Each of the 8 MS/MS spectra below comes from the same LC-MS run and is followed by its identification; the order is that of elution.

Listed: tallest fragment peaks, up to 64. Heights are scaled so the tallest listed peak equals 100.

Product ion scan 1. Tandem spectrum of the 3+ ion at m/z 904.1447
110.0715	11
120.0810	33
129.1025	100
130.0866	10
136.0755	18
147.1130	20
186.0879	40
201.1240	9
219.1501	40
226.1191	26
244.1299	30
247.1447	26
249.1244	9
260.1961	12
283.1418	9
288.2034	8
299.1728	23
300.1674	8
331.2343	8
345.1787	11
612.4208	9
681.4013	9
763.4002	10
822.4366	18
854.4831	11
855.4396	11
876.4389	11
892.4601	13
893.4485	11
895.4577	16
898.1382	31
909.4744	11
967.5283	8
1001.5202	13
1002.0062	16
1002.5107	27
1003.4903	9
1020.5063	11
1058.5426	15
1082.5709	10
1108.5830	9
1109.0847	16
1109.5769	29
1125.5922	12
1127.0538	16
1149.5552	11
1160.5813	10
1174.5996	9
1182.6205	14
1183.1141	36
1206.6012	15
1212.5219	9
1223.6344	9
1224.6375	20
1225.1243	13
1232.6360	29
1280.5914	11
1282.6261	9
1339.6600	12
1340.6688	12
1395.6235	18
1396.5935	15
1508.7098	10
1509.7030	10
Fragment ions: {"147.1130": "y1", "260.1961": "y2", "854.4831": "y7", "1125.5922": "y19(2+)", "1183.1141": "y20(2+)", "1232.6360": "y21(2+)", "247.1447": "b2", "876.4389": "b8", "1339.6600": "b12", "129.1025": "y1-18", "130.0866": "y1-17", "909.4744": "y15-17(2+)", "1174.5996": "y20-17(2+)", "1223.6344": "y21-18(2+)", "219.1501": "a2", "898.1382": "precursor-18(3+)", "110.0715": "imm. H", "120.0810": "imm. F", "1340.6688": "b12 13C"}
Leading candidate: FVVDGTEKTNTFKEFLTNIHEIK (confidence 0.90)
Theoretical neutral mass: 2709.4014 Da
Mass error: +4.0 ppm
Intensity explained: 41%
Order taken from the database: F1-V2, G5-K8, T9-F12, K13-L16, T17-E21
Further peaks fit a co-eluting peptide: GQILDMEQEGDMSIIK, 2+, precursor 903.94. Ions: b2 186.0879, b3 299.1728, y7 763.4002, y9 1020.5063, y10 1149.5552, y11 1280.5914, y12 1395.6235

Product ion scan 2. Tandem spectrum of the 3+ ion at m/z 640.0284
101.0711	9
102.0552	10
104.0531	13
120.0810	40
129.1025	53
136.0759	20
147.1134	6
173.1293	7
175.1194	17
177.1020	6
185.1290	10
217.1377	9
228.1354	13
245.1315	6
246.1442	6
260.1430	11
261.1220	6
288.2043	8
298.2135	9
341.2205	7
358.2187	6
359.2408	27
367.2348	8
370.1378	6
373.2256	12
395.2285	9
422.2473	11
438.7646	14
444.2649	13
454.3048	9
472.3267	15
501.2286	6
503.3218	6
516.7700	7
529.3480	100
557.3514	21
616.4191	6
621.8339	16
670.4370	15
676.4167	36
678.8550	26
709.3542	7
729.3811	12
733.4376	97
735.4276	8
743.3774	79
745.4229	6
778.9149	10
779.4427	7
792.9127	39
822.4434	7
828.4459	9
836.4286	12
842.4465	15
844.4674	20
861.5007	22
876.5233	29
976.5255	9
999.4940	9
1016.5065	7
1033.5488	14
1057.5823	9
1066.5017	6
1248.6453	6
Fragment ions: {"175.1194": "y1", "288.2043": "y2", "359.2408": "y3", "472.3267": "y4", "529.3480": "y5", "676.4167": "y6", "733.4376": "y7", "861.5007": "y8", "976.5255": "y9", "1033.5488": "y10", "1248.6453": "y13", "260.1430": "b2", "373.2256": "b3", "444.2649": "b4", "557.3514": "b5", "670.4370": "b6", "1057.5823": "b11", "621.8339": "b13(2+)", "844.4674": "y8-17", "1016.5065": "y10-17", "185.1290": "internal-IA", "228.1354": "internal-LGG", "298.2135": "internal-IAI", "341.2205": "internal-ILGG", "101.0711": "imm. Q", "104.0531": "imm. M", "120.0810": "imm. F"}
Leading candidate: MKIAILGGTGDQGFGLALR (confidence 0.99)
Theoretical neutral mass: 1917.0506 Da
Mass error: +6.6 ppm
Intensity explained: 54%
Order taken from the database: M1-K2, G7-T9

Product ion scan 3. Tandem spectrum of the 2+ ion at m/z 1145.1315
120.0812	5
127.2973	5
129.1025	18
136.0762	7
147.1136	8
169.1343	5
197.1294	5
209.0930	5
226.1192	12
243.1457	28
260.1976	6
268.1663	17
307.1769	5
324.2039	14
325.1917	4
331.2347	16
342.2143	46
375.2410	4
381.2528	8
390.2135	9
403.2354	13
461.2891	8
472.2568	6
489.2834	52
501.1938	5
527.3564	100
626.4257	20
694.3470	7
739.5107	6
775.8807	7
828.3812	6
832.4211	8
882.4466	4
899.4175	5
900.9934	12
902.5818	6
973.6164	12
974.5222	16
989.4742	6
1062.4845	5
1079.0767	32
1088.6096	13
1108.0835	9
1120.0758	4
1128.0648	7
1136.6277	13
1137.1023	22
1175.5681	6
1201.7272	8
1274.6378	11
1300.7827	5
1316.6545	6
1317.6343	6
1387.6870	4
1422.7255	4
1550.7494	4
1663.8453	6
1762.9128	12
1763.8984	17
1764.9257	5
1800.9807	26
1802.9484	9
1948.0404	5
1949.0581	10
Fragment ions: {"147.1136": "y1", "260.1976": "y2", "331.2347": "y3", "527.3564": "y5", "626.4257": "y6", "739.5107": "y7", "902.5818": "y8", "973.6164": "y9", "1201.7272": "y11", "1300.7827": "y12", "1800.9807": "y17", "900.9934": "y17(2+)", "1948.0404": "y18", "974.5222": "y18(2+)", "243.1457": "b2", "342.2143": "b3", "489.2834": "b4", "989.4742": "b9", "1316.6545": "b12", "1387.6870": "b13", "694.3470": "b13(2+)", "1550.7494": "b14", "775.8807": "b14(2+)", "1663.8453": "b15", "832.4211": "b15(2+)", "1762.9128": "b16", "129.1025": "y1-18", "226.1192": "b2-17", "324.2039": "b3-18", "325.1917": "b3-17", "472.2568": "b4-17", "461.2891": "a4", "1136.6277": "precursor-17(2+)", "169.1343": "internal-VP-28", "197.1294": "internal-VP", "268.1663": "internal-PVA", "375.2410": "internal-KVF", "381.2528": "internal-PVAL", "501.1938": "internal-PSSND", "120.0812": "imm. F", "136.0762": "imm. Y", "1949.0581": "y18 13C"}
Leading candidate: NKVFPSSNDVLDAYIVPVALK (confidence 0.99)
Theoretical neutral mass: 2288.2416 Da
Mass error: +3.0 ppm
Intensity explained: 74%
Order taken from the database: N1-K2, P5-D9, L11-D12, P17-V18

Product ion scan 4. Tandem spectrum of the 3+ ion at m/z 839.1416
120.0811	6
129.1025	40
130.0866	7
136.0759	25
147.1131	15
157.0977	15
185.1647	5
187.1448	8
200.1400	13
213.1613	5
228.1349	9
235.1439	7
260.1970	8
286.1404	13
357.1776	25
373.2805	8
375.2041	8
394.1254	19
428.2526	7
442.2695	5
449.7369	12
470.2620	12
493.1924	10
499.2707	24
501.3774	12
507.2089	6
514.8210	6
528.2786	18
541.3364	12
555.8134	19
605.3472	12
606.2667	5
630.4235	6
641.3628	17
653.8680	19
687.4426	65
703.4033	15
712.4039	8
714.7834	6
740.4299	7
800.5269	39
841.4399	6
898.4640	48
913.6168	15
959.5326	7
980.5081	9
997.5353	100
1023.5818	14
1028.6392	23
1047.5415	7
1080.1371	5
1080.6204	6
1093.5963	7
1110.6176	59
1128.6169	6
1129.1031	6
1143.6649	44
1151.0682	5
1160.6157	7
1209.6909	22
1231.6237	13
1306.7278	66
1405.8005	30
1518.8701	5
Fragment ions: {"147.1131": "y1", "260.1970": "y2", "373.2805": "y3", "187.1448": "y3(2+)", "501.3774": "y4", "630.4235": "y5", "687.4426": "y6", "800.5269": "y7", "913.6168": "y8", "1028.6392": "y9", "514.8210": "y9(2+)", "1143.6649": "y10", "1306.7278": "y11", "653.8680": "y11(2+)", "1405.8005": "y12", "703.4033": "y12(2+)", "1518.8701": "y13", "959.5326": "y17(2+)", "1023.5818": "y18(2+)", "157.0977": "b2", "286.1404": "b3", "357.1776": "b4", "470.2620": "b5", "712.4039": "b7", "898.4640": "b9", "449.7369": "b9(2+)", "997.5353": "b10", "499.2707": "b10(2+)", "1110.6176": "b11", "555.8134": "b11(2+)", "1209.6909": "b12", "605.3472": "b12(2+)", "1128.6169": "b21(2+)", "130.0866": "y1-17", "980.5081": "b10-17", "1093.5963": "b11-17", "129.1025": "a2", "442.2695": "a5", "185.1647": "internal-VI-28", "213.1613": "internal-VI", "394.1254": "internal-YDD", "428.2526": "internal-IGEK", "493.1924": "internal-VYDD", "507.2089": "internal-YDDL", "136.0759": "imm. Y"}
Leading candidate: GVEAIKNADVIVYDDLIGEKLLK (confidence 0.99)
Theoretical neutral mass: 2514.3945 Da
Mass error: +3.4 ppm
Intensity explained: 85%
Order taken from the database: G1-V2, A8-D9

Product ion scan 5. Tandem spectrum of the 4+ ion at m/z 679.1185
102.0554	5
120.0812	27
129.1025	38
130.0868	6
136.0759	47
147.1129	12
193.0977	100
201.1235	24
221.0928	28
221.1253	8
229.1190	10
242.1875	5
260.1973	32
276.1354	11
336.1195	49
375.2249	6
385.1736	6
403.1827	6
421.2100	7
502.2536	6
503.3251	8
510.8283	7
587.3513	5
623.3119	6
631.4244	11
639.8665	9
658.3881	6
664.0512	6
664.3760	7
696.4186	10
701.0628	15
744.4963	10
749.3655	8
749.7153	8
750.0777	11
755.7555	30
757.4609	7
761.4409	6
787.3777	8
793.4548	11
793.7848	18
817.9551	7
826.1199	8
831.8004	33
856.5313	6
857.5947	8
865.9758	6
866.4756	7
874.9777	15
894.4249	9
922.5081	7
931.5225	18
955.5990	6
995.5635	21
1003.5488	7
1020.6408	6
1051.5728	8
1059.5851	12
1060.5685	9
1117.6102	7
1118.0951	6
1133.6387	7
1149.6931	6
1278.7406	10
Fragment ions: {"147.1129": "y1", "260.1973": "y2", "375.2249": "y3", "503.3251": "y4", "631.4244": "y5", "744.4963": "y6", "857.5947": "y7", "1020.6408": "y8", "510.8283": "y8(2+)", "1149.6931": "y9", "1278.7406": "y10", "639.8665": "y10(2+)", "696.4186": "y11(2+)", "817.9551": "y13(2+)", "874.9777": "y14(2+)", "931.5225": "y15(2+)", "995.5635": "y16(2+)", "664.0512": "y16(3+)", "1059.5851": "y17(2+)", "755.7555": "y18(3+)", "793.4548": "y19(3+)", "831.8004": "y20(3+)", "221.0928": "b2", "336.1195": "b3", "129.1025": "y1-18", "130.0868": "y1-17", "242.1875": "y2-18", "865.9758": "y14-18(2+)", "866.4756": "y14-17(2+)", "922.5081": "y15-18(2+)", "193.0977": "a2", "201.1235": "internal-DI-28", "229.1190": "internal-DI", "276.1354": "internal-FQ", "102.0554": "imm. E", "120.0812": "imm. F", "136.0759": "imm. Y", "793.7848": "y19(3+) 13C"}
Leading candidate: GYDIFQKINNEIEEYLLKKDLK (confidence 0.99)
Theoretical neutral mass: 2712.4374 Da
Mass error: +2.7 ppm
Intensity explained: 78%
Order taken from the database: G1-Y2, N10-E11

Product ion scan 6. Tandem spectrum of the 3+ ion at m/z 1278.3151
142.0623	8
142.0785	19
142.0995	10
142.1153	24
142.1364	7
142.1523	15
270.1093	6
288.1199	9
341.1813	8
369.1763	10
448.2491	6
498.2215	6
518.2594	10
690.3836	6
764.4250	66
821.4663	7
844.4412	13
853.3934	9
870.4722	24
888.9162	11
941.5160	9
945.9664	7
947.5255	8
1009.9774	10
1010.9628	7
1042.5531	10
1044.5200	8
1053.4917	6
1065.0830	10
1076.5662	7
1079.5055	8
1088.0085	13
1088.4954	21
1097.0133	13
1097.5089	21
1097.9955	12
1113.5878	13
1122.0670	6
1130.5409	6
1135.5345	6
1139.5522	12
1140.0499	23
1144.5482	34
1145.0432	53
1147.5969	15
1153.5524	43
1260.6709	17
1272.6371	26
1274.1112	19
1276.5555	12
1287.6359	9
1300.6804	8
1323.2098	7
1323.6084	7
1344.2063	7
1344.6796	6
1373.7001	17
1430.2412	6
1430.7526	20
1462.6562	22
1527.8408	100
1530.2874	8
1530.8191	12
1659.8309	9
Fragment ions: {"448.2491": "y4", "690.3836": "y6", "947.5255": "y8", "1076.5662": "y9", "1147.5969": "y10", "1260.6709": "y11", "1527.8408": "y14", "764.4250": "y14(2+)", "1276.5555": "b11", "1462.6562": "b13", "853.3934": "b15(2+)", "888.9162": "b16(2+)", "1009.9774": "b18(2+)", "1053.4917": "b19(2+)", "1097.0133": "b20(2+)", "1153.5524": "b21(2+)", "1113.5878": "y21-17(2+)", "1088.0085": "b20-18(2+)", "1088.4954": "b20-17(2+)", "1144.5482": "b21-18(2+)", "1145.0432": "b21-17(2+)", "1272.6371": "precursor-17(3+)", "1097.5089": "b20(2+) 13C"}
Leading candidate: TTGNDLEERMESVKDALESSIPGIIAEKEEISSVR (confidence 0.90)
Theoretical neutral mass: 3831.9048 Da
Mass error: +4.9 ppm
Intensity explained: 55%
Order taken from the database: T1-E11, S12-V13, K14-D15, L17-E18, P22-I24, K28-E29, E30-I31, S32-R35
Further peaks fit a co-eluting peptide: EGTVEDGSAQITVSASAESDEIKDLWATAPAAIAGQDK, 3+, precursor 1277.95. Ions: b3 288.1199, y5 518.2594, y9 870.4722, y10 941.5160, y11 1042.5531

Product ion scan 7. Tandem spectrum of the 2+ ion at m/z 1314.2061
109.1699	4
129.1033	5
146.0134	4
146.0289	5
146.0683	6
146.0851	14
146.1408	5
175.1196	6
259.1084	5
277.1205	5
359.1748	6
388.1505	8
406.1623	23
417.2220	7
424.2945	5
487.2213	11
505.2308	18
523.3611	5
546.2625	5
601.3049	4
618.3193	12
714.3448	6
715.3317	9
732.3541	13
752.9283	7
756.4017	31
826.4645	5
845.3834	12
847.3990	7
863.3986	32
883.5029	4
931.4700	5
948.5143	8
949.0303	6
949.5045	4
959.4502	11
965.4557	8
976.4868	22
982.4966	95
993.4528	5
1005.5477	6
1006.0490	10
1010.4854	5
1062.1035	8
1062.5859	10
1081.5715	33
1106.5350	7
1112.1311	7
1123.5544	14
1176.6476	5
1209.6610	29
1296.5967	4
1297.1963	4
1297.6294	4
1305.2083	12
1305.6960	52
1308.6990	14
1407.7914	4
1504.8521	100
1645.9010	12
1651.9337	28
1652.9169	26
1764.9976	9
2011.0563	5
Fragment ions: {"175.1196": "y1", "417.2220": "y3", "546.2625": "y4", "756.4017": "y6", "982.4966": "y8", "1081.5715": "y9", "1209.6610": "y10", "1407.7914": "y12", "1504.8521": "y13", "752.9283": "y13(2+)", "1651.9337": "y14", "826.4645": "y14(2+)", "1764.9976": "y15", "948.5143": "y16(2+)", "1005.5477": "y17(2+)", "1062.1035": "y18(2+)", "277.1205": "b2", "406.1623": "b3", "505.2308": "b4", "618.3193": "b5", "732.3541": "b6", "863.3986": "b7", "976.4868": "b8", "1123.5544": "b9", "1645.9010": "b14", "259.1084": "b2-18", "388.1505": "b3-18", "487.2213": "b4-18", "714.3448": "b6-18", "715.3317": "b6-17", "845.3834": "b7-18", "959.4502": "b8-17", "1106.5350": "b9-17", "1305.2083": "precursor-18(2+)", "1305.6960": "precursor-17(2+)", "359.1748": "internal-LNM", "424.2945": "internal-PVVK", "523.3611": "internal-PVVKV", "1006.0490": "y17(2+) 13C"}
Leading candidate: EFEVLNMLFPVVKVPEPIEQNR (confidence 0.99)
Theoretical neutral mass: 2626.3829 Da
Mass error: +5.6 ppm
Intensity explained: 81%
Order taken from the database: E1-F2, P15-E16, P17-I18, Q20-N21

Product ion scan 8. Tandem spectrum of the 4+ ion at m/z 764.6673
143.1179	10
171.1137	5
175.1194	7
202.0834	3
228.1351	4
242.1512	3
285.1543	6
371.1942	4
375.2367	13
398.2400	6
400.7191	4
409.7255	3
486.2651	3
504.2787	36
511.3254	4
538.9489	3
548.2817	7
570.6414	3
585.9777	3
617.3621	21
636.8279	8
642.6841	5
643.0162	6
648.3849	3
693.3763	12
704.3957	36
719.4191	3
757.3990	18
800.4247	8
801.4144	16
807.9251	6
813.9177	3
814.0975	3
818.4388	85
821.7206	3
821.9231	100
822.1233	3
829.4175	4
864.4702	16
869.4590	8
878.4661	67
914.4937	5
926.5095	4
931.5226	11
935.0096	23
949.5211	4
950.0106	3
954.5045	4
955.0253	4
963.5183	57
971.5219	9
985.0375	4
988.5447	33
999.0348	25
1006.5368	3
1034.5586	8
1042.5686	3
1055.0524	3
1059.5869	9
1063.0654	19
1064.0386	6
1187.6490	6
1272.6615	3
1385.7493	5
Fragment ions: {"175.1194": "y1", "375.2367": "y3", "504.2787": "y4", "617.3621": "y5", "704.3957": "y6", "818.4388": "y7", "409.7255": "y7(2+)", "931.5226": "y8", "988.5447": "y9", "1059.5869": "y10", "1187.6490": "y12", "171.1137": "b2", "285.1543": "b3", "398.2400": "b4", "511.3254": "b5", "648.3849": "b6", "719.4191": "b7", "1006.5368": "b9", "1272.6615": "b11", "636.8279": "b11(2+)", "1385.7493": "b12", "693.3763": "b12(2+)", "757.3990": "b13(2+)", "821.9231": "b14(2+)", "548.2817": "b14(3+)", "878.4661": "b15(2+)", "585.9777": "b15(3+)", "935.0096": "b16(2+)", "963.5183": "b17(2+)", "642.6841": "b17(3+)", "999.0348": "b18(2+)", "1034.5586": "b19(2+)", "1063.0654": "b20(2+)", "486.2651": "y4-18", "800.4247": "y7-18", "801.4144": "y7-17", "400.7191": "y7-18(2+)", "914.4937": "y8-17", "971.5219": "y9-17", "1042.5686": "y10-17", "869.4590": "b15-18(2+)", "954.5045": "b17-18(2+)", "143.1179": "a2", "202.0834": "internal-NS", "228.1351": "internal-NL", "242.1512": "internal-IQ", "371.1942": "internal-EIQ", "643.0162": "b17(3+) 13C"}
Leading candidate: VANLIHAWTHEIQELLGAAGINSIESLR (confidence 0.99)
Theoretical neutral mass: 3054.6251 Da
Mass error: +4.9 ppm
Intensity explained: 91%
Order taken from the database: V1-A2, W8-T9, H10-E11, S26-L27

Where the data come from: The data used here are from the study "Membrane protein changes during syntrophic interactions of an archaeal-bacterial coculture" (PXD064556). Organisms in this study: Nitratidesulfovibrio vulgaris str. Hildenborough and Methanococcus maripaludis S2. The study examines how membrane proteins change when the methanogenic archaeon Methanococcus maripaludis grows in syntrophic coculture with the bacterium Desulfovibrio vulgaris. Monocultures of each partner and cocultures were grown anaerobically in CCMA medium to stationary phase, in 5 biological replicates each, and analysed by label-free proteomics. Conditions of this sample: treatment: monoculture; material: whole cells; medium: CCMA medium, anaerobic, 37 °C; time: stationary phase. Cleaved with trypsin. The measurements used Orbitrap Exploris 480 as the mass spectrometer and HCD for fragmentation.